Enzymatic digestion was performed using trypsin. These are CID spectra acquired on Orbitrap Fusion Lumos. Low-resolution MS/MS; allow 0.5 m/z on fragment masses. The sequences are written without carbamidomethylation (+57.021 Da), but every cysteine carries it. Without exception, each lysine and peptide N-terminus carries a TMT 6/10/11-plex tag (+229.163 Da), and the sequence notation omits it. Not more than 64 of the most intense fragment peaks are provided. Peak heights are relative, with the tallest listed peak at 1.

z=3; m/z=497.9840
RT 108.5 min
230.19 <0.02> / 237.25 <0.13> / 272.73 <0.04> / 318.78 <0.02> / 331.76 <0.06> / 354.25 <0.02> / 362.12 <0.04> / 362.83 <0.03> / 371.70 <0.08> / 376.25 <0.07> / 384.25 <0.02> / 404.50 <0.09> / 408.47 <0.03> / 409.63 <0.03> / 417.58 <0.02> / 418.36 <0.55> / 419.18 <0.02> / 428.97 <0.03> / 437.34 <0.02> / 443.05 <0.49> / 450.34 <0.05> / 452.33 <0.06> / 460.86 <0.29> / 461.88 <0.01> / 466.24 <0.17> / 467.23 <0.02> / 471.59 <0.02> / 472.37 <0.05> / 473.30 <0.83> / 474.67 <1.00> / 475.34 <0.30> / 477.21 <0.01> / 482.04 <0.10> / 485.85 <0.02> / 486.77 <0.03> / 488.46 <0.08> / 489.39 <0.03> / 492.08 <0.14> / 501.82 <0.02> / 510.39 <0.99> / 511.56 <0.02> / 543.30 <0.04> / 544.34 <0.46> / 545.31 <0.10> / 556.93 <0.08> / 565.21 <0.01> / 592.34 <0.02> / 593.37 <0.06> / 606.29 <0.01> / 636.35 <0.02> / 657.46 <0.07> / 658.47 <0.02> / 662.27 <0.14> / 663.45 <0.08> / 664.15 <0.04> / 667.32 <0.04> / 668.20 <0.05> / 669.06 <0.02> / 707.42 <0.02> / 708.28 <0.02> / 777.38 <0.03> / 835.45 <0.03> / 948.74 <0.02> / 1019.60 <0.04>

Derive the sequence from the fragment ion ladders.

Precursor at m/z 497.9840 and 3+, hence neutral mass 1490.930 Da.

y fragments, read from the C-terminus, starting with one water and one proton (19.018):
y1 376.25: +357.23 = K(+229.16)
y2 473.30: +97.05 = P
y3 544.34: +71.04 = A
y4 657.46: +113.12 = L/I
Final y -> MH+: 834.48 = a stretch that the mass alone does not identify

The b ions, taken from the N-terminus, build up from a proton (1.007):
b 593.37: +592.36 = a stretch that the mass alone does not identify
b 707.42: +114.05 = N
b 835.45: +128.03 = Q
b 1019.60: +184.15 = a gap that could be A + L/I, or P + S
Gap between the last b ion and the whole peptide (MH+, less water): 454.33 = a gap that could be K(+229.16) + P

Putting the steps together: {592.36}NQLAPK. This is not a full sequence. I and L are not distinguished.

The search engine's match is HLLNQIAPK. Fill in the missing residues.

592.36: (+229.16)-HLL, 592.390 by calculation
Whole peptide: calculated 1490.934 Da, measured 1490.930.

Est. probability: 0.99
Peak labels:
237.25	y2++
272.73	y3++
354.25	b4++
376.25	y1+
418.36	b5++
450.34	y6++
452.33	a2+
466.24	b6-NH3++ or b6-H2O++
473.30	y2+
474.67	b6++
492.08	precursor-H2O+++
510.39	b7++
544.34	y3+
545.31	y3+ isotope
593.37	b3+
657.46	y4+
658.47	y4+ isotope
707.42	b4+
835.45	b5+
1019.60	b7+